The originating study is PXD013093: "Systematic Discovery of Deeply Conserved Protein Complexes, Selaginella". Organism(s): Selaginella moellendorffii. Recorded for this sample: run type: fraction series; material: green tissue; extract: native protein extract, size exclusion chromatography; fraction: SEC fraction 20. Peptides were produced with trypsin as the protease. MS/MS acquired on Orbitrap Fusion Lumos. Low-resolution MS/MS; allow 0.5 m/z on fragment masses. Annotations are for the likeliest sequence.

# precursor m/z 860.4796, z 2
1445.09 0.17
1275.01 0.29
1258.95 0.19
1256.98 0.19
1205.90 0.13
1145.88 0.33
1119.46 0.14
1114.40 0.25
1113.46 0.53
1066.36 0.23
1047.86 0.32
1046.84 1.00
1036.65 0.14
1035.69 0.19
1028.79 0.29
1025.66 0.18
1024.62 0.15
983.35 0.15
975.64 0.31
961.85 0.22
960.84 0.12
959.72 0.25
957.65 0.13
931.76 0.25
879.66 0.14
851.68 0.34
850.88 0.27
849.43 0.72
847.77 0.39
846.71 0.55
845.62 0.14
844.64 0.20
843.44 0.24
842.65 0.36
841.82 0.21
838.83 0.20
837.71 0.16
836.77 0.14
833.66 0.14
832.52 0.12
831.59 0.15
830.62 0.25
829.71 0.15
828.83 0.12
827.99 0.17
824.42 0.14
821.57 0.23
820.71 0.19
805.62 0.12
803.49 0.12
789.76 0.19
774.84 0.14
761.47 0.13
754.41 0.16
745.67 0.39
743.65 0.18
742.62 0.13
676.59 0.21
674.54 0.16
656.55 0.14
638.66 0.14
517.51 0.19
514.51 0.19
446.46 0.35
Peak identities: 446.46 is y4 | 517.51 is y5 | 745.67 is y7 | 846.71 is y8 | 959.72 is y9 | 1046.84 is y10 | 1145.88 is y11 | 1258.95 is y12 | 674.54 is b7 | 761.47 is b8 | 975.64 is b10 | 1275.01 is b13 | 1445.09 is b15 | 1028.79 is y10-H2O | 656.55 is b7-H2O | 743.65 is b8-H2O | 957.65 is b10-H2O | 1256.98 is b13-H2O | 851.68 is precursor-H2O++ | 847.77 is y8 iso1 | 960.84 is y9 iso1 | 1047.86 is y10 iso1
First choice: SSSSLLVSLTDLAGLTR
Probability correct: 0.99
Molecular formula: C73H130N20O27 | Cleavages seen: 9 of 16 | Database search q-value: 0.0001 | Observed mass: 1718.945 Da